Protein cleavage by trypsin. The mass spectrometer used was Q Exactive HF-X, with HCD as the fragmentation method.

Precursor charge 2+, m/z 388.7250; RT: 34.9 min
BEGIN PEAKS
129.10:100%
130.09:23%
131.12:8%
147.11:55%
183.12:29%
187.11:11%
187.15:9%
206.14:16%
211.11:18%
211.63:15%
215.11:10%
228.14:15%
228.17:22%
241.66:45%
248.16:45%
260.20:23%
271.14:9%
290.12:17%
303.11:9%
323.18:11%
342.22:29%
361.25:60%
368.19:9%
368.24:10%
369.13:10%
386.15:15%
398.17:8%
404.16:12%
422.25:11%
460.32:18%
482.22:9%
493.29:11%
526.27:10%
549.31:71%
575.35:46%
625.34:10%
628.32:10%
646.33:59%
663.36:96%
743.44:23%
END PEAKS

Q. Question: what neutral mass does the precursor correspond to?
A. The m/z less the proton mass (1.00728), all multiplied by 2, is 775.435 Da.

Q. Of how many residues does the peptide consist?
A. A total of 7 residues.

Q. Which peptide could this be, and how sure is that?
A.
#1 LNGMTIK | 0.99

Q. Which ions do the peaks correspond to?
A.
- 147.11: y1 +K
- 260.20: y2 +I
- 361.25: y3 +T
- 549.31: y5 +GM
- 663.36: y6 +N
- 228.14: b2 +LN
- 129.10: y1-H2O
- 130.09: y1-NH3
- 646.33: y6-NH3
- 323.18: y6-H2O++
- 211.11: b2-NH3
- 290.12: int. GMT
- 303.11: int. NGM
- 404.16: int. NGMT

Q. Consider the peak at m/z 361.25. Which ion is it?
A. The peak at m/z 361.25 belongs to y3, i.e. the last 3 residues (TIK), charge 1+.

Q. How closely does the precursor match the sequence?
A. That is an error of +11.9 ppm, since the calculated m/z is 388.7204.

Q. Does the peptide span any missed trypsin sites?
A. The peptide contains none.

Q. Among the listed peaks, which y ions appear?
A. y1, y2, y3, y5 and y6.